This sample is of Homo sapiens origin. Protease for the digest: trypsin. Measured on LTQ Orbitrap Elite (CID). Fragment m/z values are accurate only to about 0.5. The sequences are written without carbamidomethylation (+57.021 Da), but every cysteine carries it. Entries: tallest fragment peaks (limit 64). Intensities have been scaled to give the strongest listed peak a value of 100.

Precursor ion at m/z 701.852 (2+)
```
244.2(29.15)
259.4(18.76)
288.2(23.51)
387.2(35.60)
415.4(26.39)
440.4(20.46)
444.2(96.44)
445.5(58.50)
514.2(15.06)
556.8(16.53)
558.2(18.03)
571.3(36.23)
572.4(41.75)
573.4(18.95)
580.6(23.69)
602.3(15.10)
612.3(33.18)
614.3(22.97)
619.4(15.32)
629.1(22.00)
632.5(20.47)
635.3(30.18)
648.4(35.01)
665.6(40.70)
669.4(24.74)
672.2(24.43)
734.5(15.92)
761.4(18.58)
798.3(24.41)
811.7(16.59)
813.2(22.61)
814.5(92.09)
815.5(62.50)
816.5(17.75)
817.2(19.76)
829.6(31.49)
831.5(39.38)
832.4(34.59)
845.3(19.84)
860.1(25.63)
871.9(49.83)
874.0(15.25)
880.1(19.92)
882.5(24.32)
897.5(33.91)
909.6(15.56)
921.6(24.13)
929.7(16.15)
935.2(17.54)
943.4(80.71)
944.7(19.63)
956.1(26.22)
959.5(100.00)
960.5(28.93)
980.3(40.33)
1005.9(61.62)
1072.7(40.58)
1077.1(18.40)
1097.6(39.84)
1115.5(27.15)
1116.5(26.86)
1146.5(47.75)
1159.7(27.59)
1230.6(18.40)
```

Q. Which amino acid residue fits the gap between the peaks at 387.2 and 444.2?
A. The distance between the peaks is 57.0, which fits the residue mass of glycine (G), 57.0.

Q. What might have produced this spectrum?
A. {"GWSEEELQGVLR": "99%"}

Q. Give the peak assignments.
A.
244.2: b2
288.2: y2
387.2: y3
444.2: y4
572.4: y5
573.4: y5 iso1
580.6: y10++
814.5: y7
815.5: y7 iso1
831.5: b7
943.4: y8
959.5: b8
960.5: b8 iso1
1072.7: y9
1097.6: b10-H2O
1115.5: b10
1159.7: y10